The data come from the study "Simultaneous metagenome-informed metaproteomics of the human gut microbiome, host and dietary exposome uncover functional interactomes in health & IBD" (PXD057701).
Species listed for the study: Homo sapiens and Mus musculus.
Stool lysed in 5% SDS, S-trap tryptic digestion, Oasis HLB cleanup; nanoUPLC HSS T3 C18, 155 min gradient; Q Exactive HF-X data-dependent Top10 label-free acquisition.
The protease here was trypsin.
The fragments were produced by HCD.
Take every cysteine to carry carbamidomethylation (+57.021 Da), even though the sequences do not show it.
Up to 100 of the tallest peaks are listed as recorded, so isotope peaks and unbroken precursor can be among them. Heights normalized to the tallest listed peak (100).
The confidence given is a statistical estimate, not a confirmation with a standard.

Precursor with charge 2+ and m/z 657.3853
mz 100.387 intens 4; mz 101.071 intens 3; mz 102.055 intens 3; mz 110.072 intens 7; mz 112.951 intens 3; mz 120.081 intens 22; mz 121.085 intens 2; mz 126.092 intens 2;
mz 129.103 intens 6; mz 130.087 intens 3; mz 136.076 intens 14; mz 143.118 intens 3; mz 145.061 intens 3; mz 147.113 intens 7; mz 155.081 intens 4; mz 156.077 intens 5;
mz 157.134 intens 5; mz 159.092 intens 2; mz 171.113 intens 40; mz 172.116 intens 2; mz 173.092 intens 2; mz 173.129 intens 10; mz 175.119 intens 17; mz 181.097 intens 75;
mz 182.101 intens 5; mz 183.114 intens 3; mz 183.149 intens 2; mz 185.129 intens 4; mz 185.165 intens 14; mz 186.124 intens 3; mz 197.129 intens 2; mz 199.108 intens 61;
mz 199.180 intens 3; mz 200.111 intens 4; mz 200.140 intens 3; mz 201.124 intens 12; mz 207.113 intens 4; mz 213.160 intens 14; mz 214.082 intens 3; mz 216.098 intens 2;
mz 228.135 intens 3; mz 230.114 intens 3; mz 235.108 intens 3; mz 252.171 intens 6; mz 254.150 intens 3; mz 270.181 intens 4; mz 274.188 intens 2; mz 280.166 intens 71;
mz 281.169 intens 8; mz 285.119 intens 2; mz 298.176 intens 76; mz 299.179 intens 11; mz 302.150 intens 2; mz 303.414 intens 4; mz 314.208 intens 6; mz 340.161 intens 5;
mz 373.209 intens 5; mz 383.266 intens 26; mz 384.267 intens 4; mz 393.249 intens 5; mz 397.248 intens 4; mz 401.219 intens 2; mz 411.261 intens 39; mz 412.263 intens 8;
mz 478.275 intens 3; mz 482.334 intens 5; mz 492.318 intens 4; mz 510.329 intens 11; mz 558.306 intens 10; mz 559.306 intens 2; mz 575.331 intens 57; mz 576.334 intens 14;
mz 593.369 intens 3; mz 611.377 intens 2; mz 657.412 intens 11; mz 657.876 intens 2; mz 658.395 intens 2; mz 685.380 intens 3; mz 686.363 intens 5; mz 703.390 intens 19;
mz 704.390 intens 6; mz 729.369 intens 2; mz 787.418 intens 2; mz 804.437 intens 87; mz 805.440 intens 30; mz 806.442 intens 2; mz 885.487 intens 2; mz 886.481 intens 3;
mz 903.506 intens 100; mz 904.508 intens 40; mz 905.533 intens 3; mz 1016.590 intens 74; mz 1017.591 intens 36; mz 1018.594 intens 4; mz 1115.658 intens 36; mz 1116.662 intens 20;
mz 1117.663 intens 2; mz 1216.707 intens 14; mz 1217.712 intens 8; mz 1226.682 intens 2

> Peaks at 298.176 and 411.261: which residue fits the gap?
With a residue mass of 113.084, leucine or isoleucine (L/I) matches the gap of 113.085.

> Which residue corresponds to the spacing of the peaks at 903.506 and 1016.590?
Difference 113.084, in line with leucine or isoleucine (L/I) (residue mass 113.084).

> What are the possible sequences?
PTVIVTQPGFVR
P(correct): 99%

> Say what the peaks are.
imm Q 101.071, imm F 120.081, imm F isotope 121.085, internal-PG 155.081, a2 171.113, a2 isotope 172.116, internal-TV-CO 173.129, y1 175.119, b2-H2O 181.097, b2-H2O isotope 182.101, internal-TV-H2O 183.114, internal-VI-CO 185.165, b2 199.108, b2 isotope 200.111, internal-TV 201.124, internal-VI 213.160, internal-TQ 230.114, a3 270.181, y2 274.188, b3-H2O 280.166, b3-H2O isotope 281.169, b3 298.176, b3 isotope 299.179, internal-PGF 302.150, internal-TVI 314.208, a4 383.266, a4 isotope 384.267, b4-H2O 393.249, internal-PGFV 401.219, b4 411.261, b4 isotope 412.263, y4 478.275, a5 482.334, b5-H2O 492.318, b5 510.329, y5-NH3 558.306, y5-NH3 isotope 559.306, y5 575.331, y5 isotope 576.334, b6-H2O 593.369, b6 611.377, y6-NH3 686.363, y6 703.390, y6 isotope 704.390, y7-NH3 787.418, y7 804.437, y7 isotope 805.440, y7 2nd isotope 806.442, y8-H2O 885.487, y8-NH3 886.481, y8 903.506, y8 isotope 904.508, y9 1016.590, y9 isotope 1017.591, y9 2nd isotope 1018.594, y10 1115.658, y10 isotope 1116.662, y10 2nd isotope 1117.663, y11 1216.707, y11 isotope 1217.712

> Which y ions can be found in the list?
y1, y2, y4, y5, y6, y7, y8, y9, y10 and y11.

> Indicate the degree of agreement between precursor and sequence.
The calculated m/z comes out at 657.3824, for an error of +4.4 ppm.